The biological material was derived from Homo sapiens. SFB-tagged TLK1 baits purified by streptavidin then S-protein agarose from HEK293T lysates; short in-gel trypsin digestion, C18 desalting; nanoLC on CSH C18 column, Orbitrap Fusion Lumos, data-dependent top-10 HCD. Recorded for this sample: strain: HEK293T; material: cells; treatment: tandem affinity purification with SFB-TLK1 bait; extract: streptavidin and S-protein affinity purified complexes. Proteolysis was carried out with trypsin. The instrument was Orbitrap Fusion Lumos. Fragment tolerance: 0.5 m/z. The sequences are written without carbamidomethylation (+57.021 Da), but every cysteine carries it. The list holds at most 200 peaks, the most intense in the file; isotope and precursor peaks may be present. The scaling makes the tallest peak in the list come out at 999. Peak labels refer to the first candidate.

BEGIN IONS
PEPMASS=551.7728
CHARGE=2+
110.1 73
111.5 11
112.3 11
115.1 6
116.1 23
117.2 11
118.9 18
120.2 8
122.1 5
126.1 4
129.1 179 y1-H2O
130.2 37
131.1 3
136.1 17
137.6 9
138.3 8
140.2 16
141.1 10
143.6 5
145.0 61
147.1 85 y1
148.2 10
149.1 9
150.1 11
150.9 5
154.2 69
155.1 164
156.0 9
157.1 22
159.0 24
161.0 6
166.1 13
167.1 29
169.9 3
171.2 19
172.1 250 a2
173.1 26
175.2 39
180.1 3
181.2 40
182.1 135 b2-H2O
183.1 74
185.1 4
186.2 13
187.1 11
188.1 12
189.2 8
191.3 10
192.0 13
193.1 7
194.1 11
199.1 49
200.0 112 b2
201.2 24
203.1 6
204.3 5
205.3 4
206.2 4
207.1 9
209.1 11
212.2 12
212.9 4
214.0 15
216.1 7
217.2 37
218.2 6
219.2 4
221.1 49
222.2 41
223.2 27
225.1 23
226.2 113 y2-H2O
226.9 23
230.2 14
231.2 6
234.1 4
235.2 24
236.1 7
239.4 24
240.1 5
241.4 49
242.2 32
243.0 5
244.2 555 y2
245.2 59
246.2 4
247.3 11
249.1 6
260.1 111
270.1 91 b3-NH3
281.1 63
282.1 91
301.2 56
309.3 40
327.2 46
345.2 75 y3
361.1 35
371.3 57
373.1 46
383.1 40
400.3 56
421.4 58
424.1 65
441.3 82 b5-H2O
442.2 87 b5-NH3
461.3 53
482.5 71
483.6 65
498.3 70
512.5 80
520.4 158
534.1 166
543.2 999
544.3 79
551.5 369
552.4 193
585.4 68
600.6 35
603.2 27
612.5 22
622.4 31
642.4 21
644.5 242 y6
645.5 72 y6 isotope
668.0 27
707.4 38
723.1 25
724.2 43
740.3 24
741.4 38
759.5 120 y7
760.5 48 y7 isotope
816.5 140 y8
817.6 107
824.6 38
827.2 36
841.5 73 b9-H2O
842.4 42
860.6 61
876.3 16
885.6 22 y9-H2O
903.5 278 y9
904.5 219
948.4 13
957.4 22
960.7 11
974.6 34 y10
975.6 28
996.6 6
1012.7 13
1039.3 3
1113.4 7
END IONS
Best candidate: QASGDTPTTPK (firm, 99%)
Modified residues: none
Monoisotopic mass: 1101.5302 Da
Backbone bonds with an ion: 8 of 10
Source protein: Calcineurin-binding protein cabin-1 (CABIN1, Q9Y6J0)
Location: 1919-1929